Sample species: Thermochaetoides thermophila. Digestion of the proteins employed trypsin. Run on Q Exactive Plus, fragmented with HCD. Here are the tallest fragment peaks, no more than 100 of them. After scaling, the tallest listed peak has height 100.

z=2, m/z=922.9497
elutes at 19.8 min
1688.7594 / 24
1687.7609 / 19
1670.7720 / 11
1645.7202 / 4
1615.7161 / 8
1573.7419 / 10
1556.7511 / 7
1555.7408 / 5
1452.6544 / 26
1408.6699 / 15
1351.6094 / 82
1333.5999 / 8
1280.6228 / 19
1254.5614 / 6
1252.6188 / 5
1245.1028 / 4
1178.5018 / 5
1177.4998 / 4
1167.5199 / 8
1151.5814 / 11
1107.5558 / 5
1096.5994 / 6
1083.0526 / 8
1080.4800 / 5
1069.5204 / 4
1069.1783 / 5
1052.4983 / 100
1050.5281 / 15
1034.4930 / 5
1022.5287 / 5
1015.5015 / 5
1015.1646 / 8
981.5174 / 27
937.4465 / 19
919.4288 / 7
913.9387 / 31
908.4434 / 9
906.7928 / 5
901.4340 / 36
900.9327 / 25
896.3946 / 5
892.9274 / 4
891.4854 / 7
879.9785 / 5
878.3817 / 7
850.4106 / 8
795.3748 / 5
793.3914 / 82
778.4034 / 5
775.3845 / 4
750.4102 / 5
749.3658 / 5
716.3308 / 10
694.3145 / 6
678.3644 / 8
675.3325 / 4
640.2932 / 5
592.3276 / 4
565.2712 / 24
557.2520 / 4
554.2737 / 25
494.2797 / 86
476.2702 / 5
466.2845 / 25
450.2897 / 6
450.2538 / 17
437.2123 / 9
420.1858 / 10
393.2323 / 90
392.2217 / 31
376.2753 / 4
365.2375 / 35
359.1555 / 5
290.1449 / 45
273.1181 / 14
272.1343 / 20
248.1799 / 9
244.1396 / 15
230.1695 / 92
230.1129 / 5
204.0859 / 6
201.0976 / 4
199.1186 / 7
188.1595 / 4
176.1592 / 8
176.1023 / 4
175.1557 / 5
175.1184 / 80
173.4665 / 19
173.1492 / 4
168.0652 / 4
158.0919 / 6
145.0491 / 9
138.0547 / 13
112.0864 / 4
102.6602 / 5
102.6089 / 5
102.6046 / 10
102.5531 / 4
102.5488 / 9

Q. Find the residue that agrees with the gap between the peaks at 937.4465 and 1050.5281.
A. The residue mass of leucine or isoleucine (L/I) is 113.0841, which matches the gap of 113.0816.

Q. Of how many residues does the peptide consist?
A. It contains 14 residues.

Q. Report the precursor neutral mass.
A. 1843.885 Da, obtained as 2 × (m/z − 1.00728).

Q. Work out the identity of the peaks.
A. {"y1 +R": 175.1184, "y2 +D": 290.1449, "y3 +F": 437.2123, "y4 +Q": 565.2712, "y5 +E": 694.3145, "y7 +LT": 908.4434, "y9 +GS": 1052.4983, "y10 +D": 1167.5199, "y11 +S": 1254.5614, "y12 +P": 1351.6094, "y13 +T": 1452.6544, "b1 +[TMT6plex]-Y": 393.2323, "b2 +T": 494.2797, "b4 +PS": 678.3644, "b5 +D": 793.3914, "b6 +G": 850.4106, "b7 +S": 937.4465, "b8 +L": 1050.5281, "b9 +T": 1151.5814, "b10 +E": 1280.6228, "b11 +Q": 1408.6699, "b12 +F": 1555.7408, "b13 +D": 1670.7720, "y1-NH3": 158.0919, "y2-H2O": 272.1343, "y2-NH3": 273.1181, "y3-NH3": 420.1858, "y9-H2O": 1034.4930, "y12-H2O": 1333.5999, "b2-H2O": 476.2702, "b5-H2O": 775.3845, "b7-H2O": 919.4288, "a1": 365.2375, "a2": 466.2845, "a8": 1022.5287, "a10": 1252.6188, "precursor-H2O++": 913.9387, "internal-TEQ": 359.1555, "internal-PSDGSL": 557.2520, "imm R-NH3": 112.0864, "tag ion": 230.1695, "b12 M+1": 1556.7511}

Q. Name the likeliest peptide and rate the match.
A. [TMT6plex]-YTPSDGSLTEQFDR
Conf.: 90%

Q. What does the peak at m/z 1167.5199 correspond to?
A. m/z 1167.5199 is assigned as y10, that is, the last 10 residues (DGSLTEQFDR), charge 1+.

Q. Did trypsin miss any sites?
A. No missed cleavages.

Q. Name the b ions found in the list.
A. b1, b2, b4, b5, b6, b7, b8, b9, b10, b11, b12 and b13.

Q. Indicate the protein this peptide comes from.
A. Glucoamylase (CTHT_0002240, G0RZA2, Chaetomium thermophilum), residues 462 to 475.